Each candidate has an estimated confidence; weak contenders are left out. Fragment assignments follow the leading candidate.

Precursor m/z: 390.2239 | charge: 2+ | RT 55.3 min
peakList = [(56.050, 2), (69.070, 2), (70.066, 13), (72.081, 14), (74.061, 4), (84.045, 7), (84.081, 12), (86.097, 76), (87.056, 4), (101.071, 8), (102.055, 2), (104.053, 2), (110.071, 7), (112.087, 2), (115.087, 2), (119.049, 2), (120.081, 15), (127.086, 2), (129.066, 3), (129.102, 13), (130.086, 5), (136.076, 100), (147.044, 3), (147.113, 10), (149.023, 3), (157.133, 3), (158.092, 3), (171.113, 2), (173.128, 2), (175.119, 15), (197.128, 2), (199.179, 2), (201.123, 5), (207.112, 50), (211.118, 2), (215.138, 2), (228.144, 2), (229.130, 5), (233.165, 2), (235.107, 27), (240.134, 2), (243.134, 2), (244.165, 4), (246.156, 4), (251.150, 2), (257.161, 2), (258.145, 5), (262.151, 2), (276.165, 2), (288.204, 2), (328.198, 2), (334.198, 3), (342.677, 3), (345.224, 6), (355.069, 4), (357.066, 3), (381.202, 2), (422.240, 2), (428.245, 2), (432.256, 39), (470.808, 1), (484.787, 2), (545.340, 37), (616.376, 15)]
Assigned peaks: 175.119 (y1), 246.156 (y2), 345.224 (y3), 432.256 (y4), 545.340 (y5), 616.376 (y6), 235.107 (b2), 158.092 (y1-NH3), 228.144 (y2-H2O), 229.130 (y2-NH3), 328.198 (y3-NH3), 207.112 (a2), 171.113 (internal VA), 173.128 (internal IS-CO), 201.123 (internal IS), 240.134 (internal SVA-H2O), 258.145 (internal SVA), 72.081 (imm(V)), 86.097 (imm(L/I)), 112.087 (imm(R-NH3)), 136.076 (imm(Y))
Leading candidate: YAISVAR
Conf.: 0.99
Modifications: none
Monoisotopic mass: 778.4337 Da
Cleavages seen: 6 of 6
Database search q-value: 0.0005
Residues the ladder does not order: none

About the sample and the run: The study covers Homo sapiens and Mus musculus. The protease here was trypsin. These spectra were measured on Q Exactive.